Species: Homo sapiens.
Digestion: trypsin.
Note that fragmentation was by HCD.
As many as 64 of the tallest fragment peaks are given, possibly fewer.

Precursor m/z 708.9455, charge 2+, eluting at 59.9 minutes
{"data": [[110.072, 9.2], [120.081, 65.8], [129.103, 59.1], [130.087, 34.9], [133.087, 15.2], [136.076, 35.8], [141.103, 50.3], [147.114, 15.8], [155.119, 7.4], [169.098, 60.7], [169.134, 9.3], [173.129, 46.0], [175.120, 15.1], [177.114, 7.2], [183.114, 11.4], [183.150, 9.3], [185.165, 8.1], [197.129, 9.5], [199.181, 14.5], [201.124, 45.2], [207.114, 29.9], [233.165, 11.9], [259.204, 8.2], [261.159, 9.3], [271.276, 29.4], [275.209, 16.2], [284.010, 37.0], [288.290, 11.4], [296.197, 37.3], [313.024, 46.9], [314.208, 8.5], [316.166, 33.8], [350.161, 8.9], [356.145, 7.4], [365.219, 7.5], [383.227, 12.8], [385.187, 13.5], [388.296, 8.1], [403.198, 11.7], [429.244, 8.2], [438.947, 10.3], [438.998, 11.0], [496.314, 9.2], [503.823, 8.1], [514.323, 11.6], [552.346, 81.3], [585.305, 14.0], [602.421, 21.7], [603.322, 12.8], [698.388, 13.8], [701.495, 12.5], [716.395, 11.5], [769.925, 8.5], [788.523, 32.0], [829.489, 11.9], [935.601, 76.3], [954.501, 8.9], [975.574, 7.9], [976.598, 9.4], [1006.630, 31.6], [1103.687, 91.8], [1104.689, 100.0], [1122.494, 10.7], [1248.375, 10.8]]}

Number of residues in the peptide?
Peptide length = 13 residues.

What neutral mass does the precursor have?
Mass (neutral) 1415.876 Da, computed as (m/z − 1.00728) × 2.

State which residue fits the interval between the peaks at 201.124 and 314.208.
A gap of 113.084 fits leucine or isoleucine (L/I), residue mass 113.084.

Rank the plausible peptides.
ISIPAFSVTLIKK
ID confidence: secure
Next best: none found

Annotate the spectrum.
| m/z | ion |
|---|---|
| 147.114 | y1+ |
| 275.209 | y2+ |
| 388.296 | y3+ |
| 602.421 | y5+ |
| 701.495 | y6+ |
| 788.523 | y7+ |
| 935.601 | y8+ |
| 1006.630 | y9+ |
| 503.823 | y9++ |
| 1103.687 | y10+ |
| 552.346 | y10++ |
| 201.124 | b2+ |
| 314.208 | b3+ |
| 716.395 | b7+ |
| 129.103 | y1-H2O+ |
| 130.087 | y1-NH3+ |
| 183.114 | b2-H2O+ |
| 296.197 | b3-H2O+ |
| 698.388 | b7-H2O+ |
| 173.129 | a2+ |
| 141.103 | internal PA-CO |
| 169.098 | internal PA |
| 316.166 | internal PAF |
| 403.198 | internal PAFS |
| 120.081 | immonium F |
| 1104.689 | y10+ 13C |

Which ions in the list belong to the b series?
b2, b3 and b7.

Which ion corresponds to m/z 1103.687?
The peak at m/z 1103.687 comes from y10+, that is, the last 10 residues (PAFSVTLIKK), charge 1+.